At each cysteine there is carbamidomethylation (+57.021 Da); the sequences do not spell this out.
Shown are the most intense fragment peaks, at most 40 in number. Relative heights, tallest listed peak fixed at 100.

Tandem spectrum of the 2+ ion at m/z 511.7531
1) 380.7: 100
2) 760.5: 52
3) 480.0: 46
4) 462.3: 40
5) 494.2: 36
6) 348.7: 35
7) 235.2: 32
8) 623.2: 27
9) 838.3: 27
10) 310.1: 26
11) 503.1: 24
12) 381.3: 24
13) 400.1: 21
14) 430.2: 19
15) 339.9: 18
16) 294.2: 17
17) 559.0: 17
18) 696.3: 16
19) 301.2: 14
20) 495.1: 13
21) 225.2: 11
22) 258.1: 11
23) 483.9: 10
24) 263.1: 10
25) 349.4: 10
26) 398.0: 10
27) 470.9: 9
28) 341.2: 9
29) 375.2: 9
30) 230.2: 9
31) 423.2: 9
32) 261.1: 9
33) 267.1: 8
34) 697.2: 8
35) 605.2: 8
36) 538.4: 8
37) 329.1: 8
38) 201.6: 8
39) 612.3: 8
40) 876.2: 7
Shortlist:
* VYHETVM[+15.9949]K [firm]
Modified residues: oxidation on M7 | Formula: C45H71N11O14S | Protein: Leucine--tRNA ligase (leuS, P36430) | Position in protein: 656-663 | Species: Bacillus subtilis | Observed mass: 1021.492 Da | Stretches of unproven order: T5-V6
Peak labels:
ion	m/z
a2	235.2
b2	263.1
y2	294.2
y3-H2O	375.2
y6^2	380.7
b3	400.1
y7^2	462.3
y4	494.2
y4 iso1	495.1
b5-H2O	612.3
y5	623.2
y6	760.5
b7	876.2

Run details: The material is from Bacillus subtilis subsp. subtilis NCIB 3610 = ATCC 6051 = DSM 10. Sample details: strain: NCIB 3610; material: pellicle biofilm cells; time: 32 h. Enzymatic digestion was performed using trypsin. Fragmented by HCD. Fragment m/z values are accurate only to about 0.5.